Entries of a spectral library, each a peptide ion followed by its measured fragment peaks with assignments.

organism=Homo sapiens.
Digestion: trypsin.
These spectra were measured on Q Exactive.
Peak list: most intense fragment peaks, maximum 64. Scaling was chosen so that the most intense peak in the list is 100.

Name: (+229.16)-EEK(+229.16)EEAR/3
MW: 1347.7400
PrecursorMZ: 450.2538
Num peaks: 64
110.0710 7
112.0864 14 immonium R-NH3
113.0704 6
114.0656 5
115.0205 5
115.0860 13
116.0703 18
132.0692 4
155.0811 6
158.0920 28 y1-NH3
159.1325 6
172.0597 5
173.0914 8
175.1185 100 y1
175.1558 7
176.1590 14
188.1589 16
201.0866 5
226.1184 5
229.1289 6 y2-NH3
230.1695 72 tag ion
246.1553 46 y2
248.1799 5
269.1232 6
331.1989 5
331.2171 12 a1
359.2115 16 b1
375.1974 23 y3
376.2751 7
386.2627 4
409.2610 14
423.2602 14 b3²⁺
473.7826 22
482.2546 7
487.7805 31 b4²⁺
488.2544 9 b2
504.2419 10 y4
505.2809 7
509.3042 7
523.3002 4
538.3038 12
552.3016 20 b5²⁺
560.2966 5
587.3006 9
595.8115 24
596.3115 44
616.3497 8 internal-EK(+229.16)E
688.3878 9
745.3906 5 internal-EK(+229.16)EE
788.4297 5
789.4349 6
816.4279 9
817.4272 18
833.4155 11
918.4747 6
946.4668 6
962.4586 6
999.4482 5
1015.4671 7
1016.4700 14
1017.4623 15
1032.4928 18
1034.4924 33
1036.4980 14
Probability correct: 0.98

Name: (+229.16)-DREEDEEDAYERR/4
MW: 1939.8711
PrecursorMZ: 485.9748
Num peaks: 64
110.0710 100
112.0866 19 immonium R-NH3
115.0863 11
116.0702 8
136.0754 63 immonium Y
157.1079 5 y1-H2O
158.0919 11 y1-NH3
166.1132 24 y2²⁺
175.1185 57 y1
176.1591 5
192.0761 8
199.1072 10
207.1124 13
210.0867 76
217.0811 7 internal-ED-CO
220.0709 6
227.1020 13
230.1696 31 tag ion
238.0815 33
241.0813 7
245.0760 8 internal-ED
262.1504 6
273.2114 6
301.6751 6
314.1925 13 y2-NH3
345.1964 17 b1
347.6840 46 y5²⁺
356.1079 6
362.2228 8
366.1963 13
376.2745 26
380.1936 10 b4²⁺
400.2288 6
401.7154 10
405.1974 5 y6²⁺
425.2245 5
437.7075 59 b5²⁺
443.2347 27 y3-NH3
455.2796 5
456.2763 5
459.2756 5
484.2706 13 b2-NH3
488.2314 6
502.2285 16 b6²⁺
507.3149 31
525.2344 6 y8-H2O²⁺
538.2601 10
552.7522 12
563.2905 7
566.7500 15 b7²⁺
585.3176 8
588.2717 8
606.2976 20 y4-NH3
613.3118 12 b3-NH3
624.2629 39 b8²⁺
636.3568 24
677.3342 9 y5-NH3
717.2817 5
733.4089 64
764.3498 6
792.3600 5 y6-NH3
813.3575 7
857.3818 9 b5-NH3
1090.3888 6
Probability correct: 0.99

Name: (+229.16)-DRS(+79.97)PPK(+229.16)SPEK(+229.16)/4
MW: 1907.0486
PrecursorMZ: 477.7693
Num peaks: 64
110.0711 7
112.0868 11 immonium R-NH3
115.0865 7
136.0756 11
139.0861 6
159.1331 8
167.0811 5
175.1188 13
176.1595 12
188.1593 14
198.1344 8
221.1364 7
230.1698 100 tag ion
237.1549 23
247.1967 7
248.1804 13
251.1526 46 b2²⁺
260.1578 8
271.6653 14
272.1709 6
273.2117 9
280.6707 43
285.6628 56 b3-H3PO4²⁺
294.6684 6
301.2068 14
303.1648 7
311.6788 16
320.6540 30
334.6512 13 b3²⁺
342.2234 8
345.1962 30 b1
352.1980 6
362.2230 24
366.2191 8
369.2231 7
376.2749 37 y1
386.2588 17
389.2265 6
426.2456 6
455.3177 7
457.7781 8
458.0272 7
459.2759 10
470.2396 5
483.2644 11
501.2987 5 b2
505.3172 17 y2
523.8335 11 y5²⁺
542.3499 6 internal-PK(+229.16)S
551.6555 13
553.2922 11
557.6586 16
570.3170 13 b3-H3PO4
571.3000 7
572.3593 36 y6²⁺
602.3700 41 y3
620.8862 23 y7²⁺
646.3300 6
689.4022 23 y4
748.4177 6
985.5844 9
986.5862 14
1082.6377 9
1083.6395 15
Probability correct: 0.99

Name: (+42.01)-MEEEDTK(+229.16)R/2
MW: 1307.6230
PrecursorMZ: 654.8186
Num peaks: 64
110.0707 5
112.0864 10 immonium R-NH3
116.0699 7
138.0908 5
146.0629 39 a1
158.0918 17 y1-NH3
174.0578 33 b1
175.1184 64 y1
175.1555 5
176.1588 12
188.1590 22
195.0757 5
213.0863 8
230.1694 100 tag ion
231.0971 10
241.0811 21
248.1797 5
259.0919 21
273.2110 11
295.2019 7
303.0997 21 b2
313.2425 5
317.2149 38
345.1958 44
370.1243 5
374.7281 7 y4²⁺
376.2746 27
386.2592 6
416.2682 12
432.1424 7 b3
439.2499 7 y5²⁺
444.2644 12
447.3120 5
458.2712 8
459.3097 9
475.2971 11
476.2957 24
477.3232 7
494.7660 6 y6-H2O²⁺
503.7716 7 y6²⁺
515.3492 8 y2-NH3
534.3435 24
573.3057 17
573.3900 9
616.3958 13 y3-NH3
633.4233 10 y3
660.3405 5
720.3653 5
731.4203 11 y4-NH3
736.4025 8
748.4459 4 y4
775.3646 22
831.3881 5
849.4045 4
850.4149 4
860.4645 6 y5-NH3
862.3961 6
865.4453 6
877.4932 5 y5
964.5130 6
1006.5302 5 y6
1133.4644 23
1150.4822 19
1151.4847 48
Probability correct: 0.99

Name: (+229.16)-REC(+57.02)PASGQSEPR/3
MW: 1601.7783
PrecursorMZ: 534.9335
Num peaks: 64
110.0709 4
112.0869 9 immonium R-NH3
115.0865 9
116.0163 9
116.0702 7
133.0427 7 immonium C(cam)
140.0818 12
145.0603 4 internal-SG
158.0924 13 y1-NH3
173.1496 4
175.1189 42 y1
193.6391 9 b1²⁺
212.1390 5
230.1699 12 tag ion
244.1629 17
254.1609 4 y2-H2O
255.1450 33 y2-NH3
258.1608 8 b2²⁺
272.1715 100 y2
273.1191 5 internal-SGQ
292.6708 5
324.1779 17
329.6620 5 b3-NH3²⁺
338.1753 9 b3²⁺
344.2492 7
369.2449 6
386.7017 9 b4²⁺
408.2230 18
422.2211 11 b5²⁺
443.2358 9
451.7395 5
465.7364 7 b6²⁺
469.6107 4
470.2930 6
488.2468 8 y4
494.2477 15 b7²⁺
498.2870 18 b2-NH3
502.7614 19
515.3143 15 b2
544.2794 20
558.2761 22 b8²⁺
567.3095 9
584.3358 4
587.7933 8
592.7885 8 b9-H2O²⁺
601.7916 8 b9²⁺
616.3044 4 y5
627.3300 5
630.3226 11
652.3169 4
658.3170 38 b3-NH3
666.3160 4 b10²⁺
673.3249 13 y6
760.3577 22 y7
798.4120 4
815.4384 7 a5
826.4075 5 b5-NH3
831.3927 8 y8
843.4323 4 b5
913.4422 5 b6-NH3
928.4511 9 y9
959.4930 4 a7
987.4855 8 b7
1088.4739 4 y10
Probability correct: 0.99